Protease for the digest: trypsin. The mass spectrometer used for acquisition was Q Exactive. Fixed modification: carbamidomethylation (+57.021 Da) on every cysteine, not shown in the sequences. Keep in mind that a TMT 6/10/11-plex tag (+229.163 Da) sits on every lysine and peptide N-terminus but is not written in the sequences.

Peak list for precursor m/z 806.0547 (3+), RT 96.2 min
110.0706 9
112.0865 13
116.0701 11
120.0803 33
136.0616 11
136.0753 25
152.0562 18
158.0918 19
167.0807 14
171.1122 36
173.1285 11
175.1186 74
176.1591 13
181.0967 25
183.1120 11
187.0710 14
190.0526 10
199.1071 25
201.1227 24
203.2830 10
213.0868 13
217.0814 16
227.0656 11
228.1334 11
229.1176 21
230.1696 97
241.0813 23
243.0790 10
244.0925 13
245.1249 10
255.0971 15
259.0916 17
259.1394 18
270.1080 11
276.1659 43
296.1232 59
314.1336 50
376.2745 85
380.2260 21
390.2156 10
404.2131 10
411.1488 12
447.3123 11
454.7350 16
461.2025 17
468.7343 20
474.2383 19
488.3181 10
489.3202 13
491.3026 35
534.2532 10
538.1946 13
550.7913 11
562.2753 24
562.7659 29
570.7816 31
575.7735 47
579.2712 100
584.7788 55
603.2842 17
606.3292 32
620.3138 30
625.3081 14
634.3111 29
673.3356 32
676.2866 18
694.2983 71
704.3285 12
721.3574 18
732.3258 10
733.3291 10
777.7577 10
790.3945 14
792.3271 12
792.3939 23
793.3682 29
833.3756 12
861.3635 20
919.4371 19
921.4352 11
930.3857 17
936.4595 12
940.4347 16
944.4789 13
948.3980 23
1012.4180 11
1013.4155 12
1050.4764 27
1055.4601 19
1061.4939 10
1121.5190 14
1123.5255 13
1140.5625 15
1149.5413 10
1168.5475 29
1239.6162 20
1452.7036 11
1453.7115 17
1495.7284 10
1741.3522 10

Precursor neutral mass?
2415.142 Da. Working: subtract the proton mass 1.00728 from the m/z, then multiply by 3.

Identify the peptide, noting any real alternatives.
{"YREEEMTVVEEADDDK": "very high, 99%"}

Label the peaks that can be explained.
imm. R-17 = 112.0865, imm. Y = 136.0753, tag ion = 230.1696, y1 = 376.2745, b4^2 = 404.2131, internal-EMTV = 461.2025, b5^2 = 468.7343, y2 = 491.3026, b6^2 = 534.2532, b7-18^2 = 575.7735, b7^2 = 584.7788, y3 = 606.3292, b8-18^2 = 625.3081, b8^2 = 634.3111, y4-17 = 704.3285, y4 = 721.3574, b4-17 = 790.3945, y5 = 792.3939, b5-17 = 919.4371, y6 = 921.4352, b5 = 936.4595, y7 = 1050.4764, y8 = 1149.5413, b7 = 1168.5475, b10 = 1495.7284

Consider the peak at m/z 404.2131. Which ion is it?
At m/z 404.2131 the ion is b4^2, which denotes the first 4 residues (YREE), charge 2+.

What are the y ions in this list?
y1, y2, y3, y4, y5, y6, y7 and y8.